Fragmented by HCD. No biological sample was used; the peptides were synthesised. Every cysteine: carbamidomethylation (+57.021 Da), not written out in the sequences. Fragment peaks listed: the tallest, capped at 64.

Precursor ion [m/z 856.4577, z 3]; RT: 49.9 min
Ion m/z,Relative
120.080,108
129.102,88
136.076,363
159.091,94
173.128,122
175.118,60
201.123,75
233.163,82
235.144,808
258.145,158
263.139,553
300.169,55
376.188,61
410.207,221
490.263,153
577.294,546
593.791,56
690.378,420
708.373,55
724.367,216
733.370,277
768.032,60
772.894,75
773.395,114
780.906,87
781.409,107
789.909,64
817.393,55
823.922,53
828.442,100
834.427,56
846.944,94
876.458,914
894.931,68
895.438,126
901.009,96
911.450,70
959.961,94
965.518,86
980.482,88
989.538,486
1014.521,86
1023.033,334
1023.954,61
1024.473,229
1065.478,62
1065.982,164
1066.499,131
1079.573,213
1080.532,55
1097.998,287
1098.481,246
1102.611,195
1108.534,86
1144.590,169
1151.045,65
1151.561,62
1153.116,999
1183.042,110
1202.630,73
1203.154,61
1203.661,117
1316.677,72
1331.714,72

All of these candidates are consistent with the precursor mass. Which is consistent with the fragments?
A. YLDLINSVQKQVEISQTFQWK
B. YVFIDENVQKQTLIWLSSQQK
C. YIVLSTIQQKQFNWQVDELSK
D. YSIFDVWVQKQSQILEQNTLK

B, peptide YVFIDENVQKQTLIWLSSQQK. A count of matched b and y ions gives 1 for A, 20 for B, 2 for C and 2 for D.

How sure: near certain
Assigned peaks:
immonium F 120.080
y1-H2O 129.102
immonium Y 136.076
immonium W 159.091
int. LS-CO 173.128
int. LS 201.123
a2 235.144
y2-NH3 258.145
b2 263.139
int. IW 300.169
int. FID 376.188
b3 410.207
y4 490.263
y5 577.294
y6 690.378
b12-H2O^2 724.367
b12^2 733.370
b13-H2O^2 780.906
b13-NH3^2 781.409
b13^2 789.909
y7 876.458
y15^2 901.009
y16^2 965.518
b8 980.482
y8 989.538
y17-NH3^2 1014.521
y17^2 1023.033
y18^2 1079.573
a9 1080.532
y9 1102.611
b9 1108.534
y19-NH3^2 1144.590
y19^2 1153.116
y20^2 1202.630
y10 1203.661
y11 1331.714